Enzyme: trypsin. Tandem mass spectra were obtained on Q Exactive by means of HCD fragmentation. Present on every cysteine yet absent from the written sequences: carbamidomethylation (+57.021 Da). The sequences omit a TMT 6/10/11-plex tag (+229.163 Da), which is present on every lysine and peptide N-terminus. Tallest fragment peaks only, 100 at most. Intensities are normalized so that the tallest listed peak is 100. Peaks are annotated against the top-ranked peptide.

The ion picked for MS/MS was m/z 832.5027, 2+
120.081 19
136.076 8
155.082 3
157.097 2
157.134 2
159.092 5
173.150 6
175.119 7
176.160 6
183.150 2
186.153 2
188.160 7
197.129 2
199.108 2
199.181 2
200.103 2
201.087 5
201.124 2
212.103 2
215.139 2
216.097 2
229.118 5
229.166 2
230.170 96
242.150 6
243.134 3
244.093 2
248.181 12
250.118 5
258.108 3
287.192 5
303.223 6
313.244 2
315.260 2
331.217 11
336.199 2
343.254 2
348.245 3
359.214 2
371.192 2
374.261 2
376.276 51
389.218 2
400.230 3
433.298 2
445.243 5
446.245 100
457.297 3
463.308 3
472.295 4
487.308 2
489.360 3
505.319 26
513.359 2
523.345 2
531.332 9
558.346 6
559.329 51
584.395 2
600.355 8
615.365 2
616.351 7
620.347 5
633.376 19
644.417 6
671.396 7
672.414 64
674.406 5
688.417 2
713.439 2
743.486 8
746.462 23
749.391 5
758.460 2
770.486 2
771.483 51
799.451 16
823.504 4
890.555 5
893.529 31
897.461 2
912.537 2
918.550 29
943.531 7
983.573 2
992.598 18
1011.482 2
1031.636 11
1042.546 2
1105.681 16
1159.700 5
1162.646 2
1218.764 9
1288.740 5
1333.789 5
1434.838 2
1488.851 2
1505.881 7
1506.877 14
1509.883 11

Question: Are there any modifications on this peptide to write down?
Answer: The answer is no.

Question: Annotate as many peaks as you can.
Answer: 120.081 is imm. F, 201.124 is internal-DI-CO, 229.118 is internal-DI, 230.170 is intact tag, 242.150 is internal-LQ, 258.108 is internal-QE, 303.223 is a1, 331.217 is b1, 371.192 is internal-LQE, 376.276 is y1, 389.218 is internal-FLQ, 446.245 is b2, 487.308 is y2-H2O, 505.319 is y2, 531.332 is a3, 559.329 is b3, 615.365 is y3-H2O, 616.351 is y3-NH3, 633.376 is y3, 644.417 is a4, 672.414 is b4, 743.486 is a5, 746.462 is y4, 771.483 is b5, 823.504 is prec-H2O++, 890.555 is a6, 893.529 is y5, 918.550 is b6, 992.598 is y6, 1031.636 is b7, 1105.681 is y7, 1159.700 is b8, 1218.764 is y8, 1288.740 is b9, 1333.789 is y9

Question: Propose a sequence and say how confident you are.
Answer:
* TDILVFLQEK | 0.99

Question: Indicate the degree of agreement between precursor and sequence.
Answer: Computed m/z 832.5054, giving -3.2 ppm error.

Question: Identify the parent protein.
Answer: A-kinase anchor protein 13 (AKAP13, Q12802), residues 2256 to 2265.